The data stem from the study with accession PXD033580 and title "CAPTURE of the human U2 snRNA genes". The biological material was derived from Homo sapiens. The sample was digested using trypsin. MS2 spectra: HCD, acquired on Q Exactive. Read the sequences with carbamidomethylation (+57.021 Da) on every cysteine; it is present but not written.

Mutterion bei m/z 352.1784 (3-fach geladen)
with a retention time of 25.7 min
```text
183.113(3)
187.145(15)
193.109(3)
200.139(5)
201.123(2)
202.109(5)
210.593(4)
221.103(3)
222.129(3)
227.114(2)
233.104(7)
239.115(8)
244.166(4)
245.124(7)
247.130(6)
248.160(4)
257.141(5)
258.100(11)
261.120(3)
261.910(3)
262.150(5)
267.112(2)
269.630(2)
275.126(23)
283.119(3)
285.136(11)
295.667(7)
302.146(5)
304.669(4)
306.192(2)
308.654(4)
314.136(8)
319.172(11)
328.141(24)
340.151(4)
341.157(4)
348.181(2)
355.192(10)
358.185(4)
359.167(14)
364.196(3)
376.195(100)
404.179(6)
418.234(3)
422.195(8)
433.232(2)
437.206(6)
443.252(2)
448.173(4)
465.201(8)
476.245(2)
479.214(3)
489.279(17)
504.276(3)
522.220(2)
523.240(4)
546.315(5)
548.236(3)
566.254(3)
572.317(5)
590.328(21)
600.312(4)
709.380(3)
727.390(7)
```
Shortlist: {"(carb)-FHHTIGGSR": 0.85}
Modifications: carbamylation on the N-terminus | Calculated monoisotopic mass: 1053.5104 Da | Error: +2.8 ppm | Matched intensity: 65% | Bonds covered: 6 of 8 | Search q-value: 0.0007 | From protein: Large ribosomal subunit protein eL15 (RPL15, P61313) | Neutral mass: 1053.513 Da
What each peak is: {"y4+": 376.195, "b2+": 328.141, "int HH": 275.126, "y6+": 590.328, "y5+": 489.279, "y4-NH3+": 359.167, "y3+": 319.172, "y7-H2O++": 355.192, "int HT": 239.115, "b3+": 465.201, "y7+": 727.390, "b3++": 233.104, "y2-NH3+": 245.124, "y6++": 295.667, "int HH-CO": 247.130, "a3+": 437.206, "y3-NH3+": 302.146, "y6-H2O+": 572.317, "y2+": 262.150, "y4-H2O+": 358.185, "b4+": 566.254, "b4-H2O+": 548.236, "y7-H2O+": 709.380, "y7++": 364.196, "int HT-H2O": 221.103}